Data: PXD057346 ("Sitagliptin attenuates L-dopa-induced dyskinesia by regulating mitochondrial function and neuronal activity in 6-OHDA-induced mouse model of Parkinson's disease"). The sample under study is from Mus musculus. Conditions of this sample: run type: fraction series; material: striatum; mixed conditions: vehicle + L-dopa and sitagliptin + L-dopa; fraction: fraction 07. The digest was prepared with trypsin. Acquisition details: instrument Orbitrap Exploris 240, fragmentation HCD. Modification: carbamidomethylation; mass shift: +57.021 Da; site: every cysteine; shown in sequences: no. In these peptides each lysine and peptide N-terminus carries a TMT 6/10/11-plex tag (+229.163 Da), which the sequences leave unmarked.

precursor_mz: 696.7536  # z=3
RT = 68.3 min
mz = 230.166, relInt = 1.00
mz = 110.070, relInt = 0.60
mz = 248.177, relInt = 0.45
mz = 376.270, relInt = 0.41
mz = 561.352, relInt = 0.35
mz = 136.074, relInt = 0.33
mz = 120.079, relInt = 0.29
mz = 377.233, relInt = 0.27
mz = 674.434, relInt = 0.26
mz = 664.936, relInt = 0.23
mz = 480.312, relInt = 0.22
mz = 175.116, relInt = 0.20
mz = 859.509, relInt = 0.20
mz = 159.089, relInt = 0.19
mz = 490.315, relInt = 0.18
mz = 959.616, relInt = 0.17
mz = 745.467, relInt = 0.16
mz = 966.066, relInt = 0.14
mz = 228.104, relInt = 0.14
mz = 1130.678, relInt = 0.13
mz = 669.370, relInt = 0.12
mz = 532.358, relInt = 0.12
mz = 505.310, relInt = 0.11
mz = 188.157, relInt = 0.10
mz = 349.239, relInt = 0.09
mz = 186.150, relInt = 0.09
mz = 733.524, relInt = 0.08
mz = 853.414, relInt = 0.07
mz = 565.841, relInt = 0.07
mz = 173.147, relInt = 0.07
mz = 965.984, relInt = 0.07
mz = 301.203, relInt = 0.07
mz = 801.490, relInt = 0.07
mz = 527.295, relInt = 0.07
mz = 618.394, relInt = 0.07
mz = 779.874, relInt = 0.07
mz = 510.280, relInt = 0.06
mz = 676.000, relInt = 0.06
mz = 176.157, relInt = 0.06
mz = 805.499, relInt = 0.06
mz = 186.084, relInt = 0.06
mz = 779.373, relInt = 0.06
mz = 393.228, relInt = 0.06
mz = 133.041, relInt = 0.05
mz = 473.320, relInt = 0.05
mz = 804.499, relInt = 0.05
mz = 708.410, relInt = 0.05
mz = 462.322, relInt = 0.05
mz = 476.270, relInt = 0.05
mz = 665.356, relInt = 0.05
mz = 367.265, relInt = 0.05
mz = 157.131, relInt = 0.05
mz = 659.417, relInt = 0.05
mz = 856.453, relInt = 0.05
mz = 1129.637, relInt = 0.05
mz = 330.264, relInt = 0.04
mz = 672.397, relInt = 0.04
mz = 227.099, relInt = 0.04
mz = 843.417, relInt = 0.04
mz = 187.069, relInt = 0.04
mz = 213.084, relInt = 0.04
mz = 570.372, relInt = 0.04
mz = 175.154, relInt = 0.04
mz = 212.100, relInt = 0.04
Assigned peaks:
- y_1 +K, 376.270
- y_2 +K, 733.524
- y_2^2, 367.265
- y_4 +PE, 959.616
- y_4^2, 480.312
- y_6 +GN, 1130.678
- y_6^2, 565.841
- y_8^2 +NV, 672.397
- b_1 +F, 377.233
- b_2 +I, 490.315
- b_3 +A, 561.352
- b_4 +L, 674.434
- b_5 +A, 745.467
- b_6 +N, 859.509
- b_9 +VGN, 1129.637
- a_1, 349.239
- a_2, 462.322
- immonium F, 120.079
- tag ion, 230.166
What it could be:
#1 FIALANVGNPEKK, 99%
Error: -15.4 ppm
Intensity explained: 47%
Bond coverage: 10 of 12
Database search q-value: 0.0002
Neutral mass: 2087.239 Da
Order taken from the database: G8-N9, P10-E11